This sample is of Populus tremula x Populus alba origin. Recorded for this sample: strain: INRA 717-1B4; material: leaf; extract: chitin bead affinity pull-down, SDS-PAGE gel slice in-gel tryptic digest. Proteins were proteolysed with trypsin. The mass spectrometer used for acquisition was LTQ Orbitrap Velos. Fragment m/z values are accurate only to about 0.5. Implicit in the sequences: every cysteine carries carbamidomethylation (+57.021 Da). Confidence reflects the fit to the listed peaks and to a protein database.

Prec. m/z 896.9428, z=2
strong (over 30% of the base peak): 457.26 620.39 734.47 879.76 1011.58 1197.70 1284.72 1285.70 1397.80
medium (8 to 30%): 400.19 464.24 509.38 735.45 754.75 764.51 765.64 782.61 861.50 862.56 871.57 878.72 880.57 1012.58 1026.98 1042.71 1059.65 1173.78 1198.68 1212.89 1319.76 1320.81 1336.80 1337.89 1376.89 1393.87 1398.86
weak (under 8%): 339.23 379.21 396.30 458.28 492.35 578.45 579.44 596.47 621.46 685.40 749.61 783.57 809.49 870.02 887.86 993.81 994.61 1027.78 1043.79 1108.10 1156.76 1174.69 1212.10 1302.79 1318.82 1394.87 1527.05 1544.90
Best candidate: GPLQLSWNYNYGPAGR [weak]; alternatively GPIQLSWNYNYGPAGR [weak]
Mass alone cannot separate the I and L versions.
Fragment assignments for the first candidate: b4-NH3+ = 379.21, b4+ = 396.30, y5+ = 457.26, y5+ isotope = 458.28, b5-NH3+ = 492.35, b5+ = 509.38, b6-H2O+ = 578.45, b6+ = 596.47, y6+ = 620.39, y6+ isotope = 621.46, y7+ = 734.47, y7+ isotope = 735.45, b7-H2O+ = 764.51, b7+ = 782.61, b7+ isotope = 783.57, b8-H2O+ = 878.72, y9-NH3+ = 994.61, y9+ = 1011.58, y9+ isotope = 1012.58, b9-NH3+ = 1042.71, b9-NH3+ isotope = 1043.79, b9+ = 1059.65, b10-NH3+ = 1156.76, b10+ = 1173.78, b10+ isotope = 1174.69, y10+ = 1197.70, y10+ isotope = 1198.68, y11+ = 1284.72, y11+ isotope = 1285.70, b11-H2O+ = 1318.82, b11-NH3+ = 1319.76, b11-NH3+ isotope = 1320.81, b11+ = 1336.80, b11+ isotope = 1337.89, b12+ = 1393.87, b12+ isotope = 1394.87, y12+ = 1397.80, y12+ isotope = 1398.86, b14-NH3+ = 1544.90